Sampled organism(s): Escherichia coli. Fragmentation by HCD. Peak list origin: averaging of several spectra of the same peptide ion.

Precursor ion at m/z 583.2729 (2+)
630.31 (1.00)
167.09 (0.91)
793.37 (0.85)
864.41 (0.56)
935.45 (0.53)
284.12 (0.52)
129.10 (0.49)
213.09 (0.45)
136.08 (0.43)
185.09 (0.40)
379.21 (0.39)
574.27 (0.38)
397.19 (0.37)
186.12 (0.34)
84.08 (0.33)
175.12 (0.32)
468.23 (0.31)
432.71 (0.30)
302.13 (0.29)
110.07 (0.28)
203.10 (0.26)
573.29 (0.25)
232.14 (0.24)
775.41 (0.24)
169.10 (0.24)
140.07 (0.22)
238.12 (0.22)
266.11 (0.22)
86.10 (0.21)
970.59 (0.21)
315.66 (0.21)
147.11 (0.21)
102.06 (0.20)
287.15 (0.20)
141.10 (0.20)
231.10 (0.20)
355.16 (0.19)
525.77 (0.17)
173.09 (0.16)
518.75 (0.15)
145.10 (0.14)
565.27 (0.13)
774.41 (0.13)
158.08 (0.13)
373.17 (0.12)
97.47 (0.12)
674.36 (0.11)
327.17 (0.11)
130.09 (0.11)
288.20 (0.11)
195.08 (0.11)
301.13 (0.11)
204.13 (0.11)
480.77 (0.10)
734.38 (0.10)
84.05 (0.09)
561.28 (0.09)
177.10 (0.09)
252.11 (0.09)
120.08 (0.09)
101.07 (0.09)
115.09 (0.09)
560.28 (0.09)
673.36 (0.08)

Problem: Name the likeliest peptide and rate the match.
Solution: ETAAYGH[Carbamidomethyl]FGR [0.99]

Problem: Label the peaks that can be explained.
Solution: Imm-E-H2O = 84.05, a1 = 102.06, Imm-H = 110.07, Imm-F = 120.08, Imm-Y = 136.08, internal TA-CO = 145.10, internal TA = 173.09, y1 = 175.12, a2 = 203.10, b2-H2O = 213.09, b2 = 231.10, y2 = 232.14, internal GH[Carbamidomethyl] = 252.11, b3-H2O = 284.12, b3 = 302.13, y5++ = 315.66, b4-H2O = 355.16, b4 = 373.17, y3 = 379.21, y6++ = 397.19, y7++ = 432.71, y8++ = 468.23, y9++ = 518.75, y4 = 573.29, precursor-H2O++ = 574.27, y5 = 630.31, y6 = 793.37, y7 = 864.41, y8 = 935.45

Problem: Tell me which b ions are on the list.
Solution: b2, b3 and b4.

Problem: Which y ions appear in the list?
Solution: y1, y2, y3, y4, y5, y6, y7, y8 and y9.